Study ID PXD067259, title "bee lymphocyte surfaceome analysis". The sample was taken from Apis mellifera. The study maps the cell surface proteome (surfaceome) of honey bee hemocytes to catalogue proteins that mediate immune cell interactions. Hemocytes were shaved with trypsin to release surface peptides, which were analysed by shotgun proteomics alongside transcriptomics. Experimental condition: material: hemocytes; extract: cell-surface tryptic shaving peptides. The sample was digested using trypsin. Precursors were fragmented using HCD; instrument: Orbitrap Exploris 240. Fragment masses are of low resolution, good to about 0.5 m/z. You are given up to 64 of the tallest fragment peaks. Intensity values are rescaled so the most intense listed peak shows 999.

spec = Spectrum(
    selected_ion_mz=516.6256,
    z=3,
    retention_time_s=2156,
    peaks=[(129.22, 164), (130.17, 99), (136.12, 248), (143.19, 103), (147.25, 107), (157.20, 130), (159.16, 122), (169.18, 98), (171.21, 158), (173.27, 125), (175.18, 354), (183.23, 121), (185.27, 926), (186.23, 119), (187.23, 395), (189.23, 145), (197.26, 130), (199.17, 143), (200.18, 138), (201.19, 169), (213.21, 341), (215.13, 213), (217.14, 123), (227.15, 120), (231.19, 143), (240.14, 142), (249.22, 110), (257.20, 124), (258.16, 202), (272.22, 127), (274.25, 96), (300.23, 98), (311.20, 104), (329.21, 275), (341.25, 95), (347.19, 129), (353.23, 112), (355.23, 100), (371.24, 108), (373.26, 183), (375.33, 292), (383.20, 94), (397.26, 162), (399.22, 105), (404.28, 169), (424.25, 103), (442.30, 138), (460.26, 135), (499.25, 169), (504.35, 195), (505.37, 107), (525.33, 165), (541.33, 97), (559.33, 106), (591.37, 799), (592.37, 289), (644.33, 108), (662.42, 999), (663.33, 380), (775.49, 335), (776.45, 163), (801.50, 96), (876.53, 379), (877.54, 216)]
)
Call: LVSTSAITLASETVR
Match probability: 0.99
Mods: none; Intensity explained: 52%; Cleavages seen: 11 of 14; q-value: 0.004; Protein match: T-complex protein 1 subunit delta (551275, A0A7M7R9Q8); Position in protein: 507-521; Taxon: Apis mellifera; Termini: one end was not made by the enzyme; Residues the ladder does not order: L1-V2, T4-A6
Ion assignments: 157.20: y1-H2O; 175.18: y1; 185.27: a2; 213.21: b2; 257.20: y2-NH3; 272.22: a3; 274.25: y2; 300.23: b3; 373.26: a4; 375.33: y3; 504.35: y4; 541.33: b6-H2O; 559.33: b6; 591.37: y5; 592.37: y5 isotope; 662.42: y6; 663.33: y6 isotope; 775.49: y7; 776.45: y7 isotope; 876.53: y8; 877.54: y8 isotope